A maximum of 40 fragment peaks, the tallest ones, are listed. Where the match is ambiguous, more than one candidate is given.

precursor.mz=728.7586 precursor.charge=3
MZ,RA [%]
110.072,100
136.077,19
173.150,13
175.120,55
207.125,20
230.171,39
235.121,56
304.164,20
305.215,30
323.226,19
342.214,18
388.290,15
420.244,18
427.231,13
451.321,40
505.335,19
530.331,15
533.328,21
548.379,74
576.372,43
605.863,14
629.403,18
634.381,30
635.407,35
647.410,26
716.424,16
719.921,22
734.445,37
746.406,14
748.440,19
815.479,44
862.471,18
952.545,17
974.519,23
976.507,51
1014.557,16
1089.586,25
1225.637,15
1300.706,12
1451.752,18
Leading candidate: (tmtpro)-DLTNNNIPHLLSPK(tmtpro) (prob. 0.90)
Modified residues: a TMTpro tag on the N-terminus and a TMTpro tag on K14 | Elemental formula: C85[13C]14H164N22[15N]4O28 | Monoisotopic mass: 2183.2559 Da | Mass error: -0.9 ppm | Explained intensity: 41% | Bond coverage: 9 of 13 | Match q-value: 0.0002 | Residues the ladder does not order: P8-L11
Annotation: y1 +K(tmtpro) 451.321; y2 +P 548.379; y3 +S 635.407; b1 +(tmtpro)-D 420.244; b2 +L 533.328; b3 +T 634.381; b5 +NN 862.471; b6 +N 976.507; b7 +I 1089.586; a2 505.335; Imm-H 110.072; cleaved tag 305.215

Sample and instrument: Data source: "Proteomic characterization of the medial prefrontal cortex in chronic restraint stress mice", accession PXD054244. The origin of the sample is Mus musculus. Sample details: material: medial prefrontal cortex. The protease used was trypsin. The instrument was Orbitrap Fusion Lumos.